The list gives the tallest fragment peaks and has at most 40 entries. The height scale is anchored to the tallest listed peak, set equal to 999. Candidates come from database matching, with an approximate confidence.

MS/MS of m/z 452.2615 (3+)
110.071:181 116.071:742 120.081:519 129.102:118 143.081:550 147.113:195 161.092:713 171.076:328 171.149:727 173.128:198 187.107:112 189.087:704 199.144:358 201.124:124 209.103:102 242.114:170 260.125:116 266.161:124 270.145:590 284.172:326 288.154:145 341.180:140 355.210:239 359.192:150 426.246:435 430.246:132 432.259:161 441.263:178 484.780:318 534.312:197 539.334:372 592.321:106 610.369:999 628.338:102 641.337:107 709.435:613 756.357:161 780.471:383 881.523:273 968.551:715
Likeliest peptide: STVVSTAVALAAHK, 0.99
Mods: none
Elemental formula: C59H103N17O19
Precursor mass error: +0.8 ppm
Intensity explained: 85%
Organism: Rattus norvegicus
Observed mass: 1353.763 Da
Peak assignments:
147.113 y1 +K
284.172 y2 +H
355.210 y3 +A
426.246 y4 +A
539.334 y5 +L
610.369 y6 +A
709.435 y7 +V
780.471 y8 +A
881.523 y9 +T
441.263 y9^2+
968.551 y10 +S
484.780 y10^2+
534.312 y11^2+ +V
189.087 b2 +ST
288.154 b3 +V
129.102 y1-H2O
266.161 y2-H2O
432.259 y9-H2O^2+
171.076 b2-H2O
270.145 b3-H2O
628.338 b7-H2O
161.092 a2
143.081 internal AA
171.149 internal VV-CO
173.128 internal TV-CO
187.107 internal VS
199.144 internal VV
201.124 internal TV
209.103 internal AH
242.114 internal STA-H2O
260.125 internal STA
359.192 internal VSTA
110.071 immonium H

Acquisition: The analysed material came from Rattus norvegicus. Sample conditions: strain: BXH6 recombinant inbred; material: liver; genotype: wild type. Digestion of the proteins employed trypsin. Precursors were fragmented using HCD; instrument: Orbitrap Exploris 480.